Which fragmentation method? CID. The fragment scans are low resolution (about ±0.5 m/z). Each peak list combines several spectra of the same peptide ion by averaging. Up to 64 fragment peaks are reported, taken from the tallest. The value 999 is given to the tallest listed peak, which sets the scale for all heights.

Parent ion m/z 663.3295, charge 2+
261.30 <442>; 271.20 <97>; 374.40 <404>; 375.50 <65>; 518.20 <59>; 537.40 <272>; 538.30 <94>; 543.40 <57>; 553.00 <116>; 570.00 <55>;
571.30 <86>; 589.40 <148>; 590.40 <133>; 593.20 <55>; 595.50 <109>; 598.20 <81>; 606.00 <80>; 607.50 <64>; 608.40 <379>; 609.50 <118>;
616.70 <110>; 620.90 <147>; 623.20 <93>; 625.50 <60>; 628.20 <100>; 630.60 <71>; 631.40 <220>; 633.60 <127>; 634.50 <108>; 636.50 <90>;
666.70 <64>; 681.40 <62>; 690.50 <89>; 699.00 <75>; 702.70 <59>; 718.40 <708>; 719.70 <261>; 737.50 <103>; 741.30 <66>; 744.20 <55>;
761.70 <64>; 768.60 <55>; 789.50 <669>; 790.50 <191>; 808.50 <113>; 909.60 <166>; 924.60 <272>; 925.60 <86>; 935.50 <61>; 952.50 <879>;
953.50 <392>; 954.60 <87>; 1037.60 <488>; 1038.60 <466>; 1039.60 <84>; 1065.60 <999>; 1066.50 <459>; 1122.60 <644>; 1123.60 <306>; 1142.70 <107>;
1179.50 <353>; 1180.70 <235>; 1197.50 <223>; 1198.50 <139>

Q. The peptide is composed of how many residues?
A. Residues: 12.

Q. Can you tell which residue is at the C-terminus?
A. Lysine, K.

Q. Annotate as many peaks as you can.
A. 261.30 = y3; 374.40 = y4; 537.40 = y5; 608.40 = y6; 737.50 = y7; 808.50 = y8; 909.60 = y9; 1038.60 = y10; 518.20 = b4; 589.40 = b5; 718.40 = b6; 789.50 = b7; 952.50 = b8; 1065.60 = b9; 1122.60 = b10; 1179.50 = b11; 271.20 = b2-NH3; 571.30 = b5-H2O; 935.50 = b8-NH3; 375.50 = y4 isotope; 538.30 = y5 isotope; 609.50 = y6 isotope; 953.50 = b8 isotope; 1039.60 = y10 isotope; 1066.50 = b9 isotope; 1123.60 = b10 isotope; 1180.70 = b11 isotope

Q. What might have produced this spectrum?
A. MRETAEAYLGGK [99%]